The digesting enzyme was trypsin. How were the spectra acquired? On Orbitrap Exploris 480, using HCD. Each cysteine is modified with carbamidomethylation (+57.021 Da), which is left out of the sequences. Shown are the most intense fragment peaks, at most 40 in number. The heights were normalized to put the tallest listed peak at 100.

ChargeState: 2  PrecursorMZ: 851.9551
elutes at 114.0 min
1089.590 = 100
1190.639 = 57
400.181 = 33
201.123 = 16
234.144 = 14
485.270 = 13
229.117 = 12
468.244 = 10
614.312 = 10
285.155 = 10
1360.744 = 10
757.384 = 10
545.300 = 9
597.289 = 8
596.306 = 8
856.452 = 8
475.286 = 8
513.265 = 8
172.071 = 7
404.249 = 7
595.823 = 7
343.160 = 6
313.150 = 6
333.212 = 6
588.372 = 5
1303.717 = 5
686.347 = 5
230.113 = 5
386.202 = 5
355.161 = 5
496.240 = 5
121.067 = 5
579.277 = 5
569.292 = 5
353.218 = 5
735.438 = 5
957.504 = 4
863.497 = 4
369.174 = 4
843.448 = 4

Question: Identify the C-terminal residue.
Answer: K, lysine.

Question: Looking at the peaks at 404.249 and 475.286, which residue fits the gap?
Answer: Taking the difference yields 71.037, in agreement with alanine (A), residue mass 71.037.

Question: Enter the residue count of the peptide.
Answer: Residues: 16.

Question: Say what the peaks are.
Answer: 1089.59 y10 | 1190.64 y11 | 400.18 b4 | 201.12 a2 | 234.14 y2 | 485.27 a5 | 229.12 b2 | 614.31 b6 | 285.16 internal-LNG | 1360.74 y13 | 545.30 y10 2+ | 597.29 b6-NH3 | 596.31 b6-H2O | 475.29 y5 | 513.27 b5 | 172.07 internal-NG | 404.25 y4 | 595.82 y11 2+ | 343.16 b3 | 333.21 y3 | 588.37 y6 | 1303.72 y12 | 686.35 internal-PEQFLA | 386.20 internal-NGLT | 355.16 internal-PEQ | 496.24 b5-NH3 | 735.44 y7 | 863.50 y8

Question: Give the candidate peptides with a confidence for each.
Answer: DLNGLTPEQFLAAVSK
Conf.: near certain, 99%
Alternatives: none found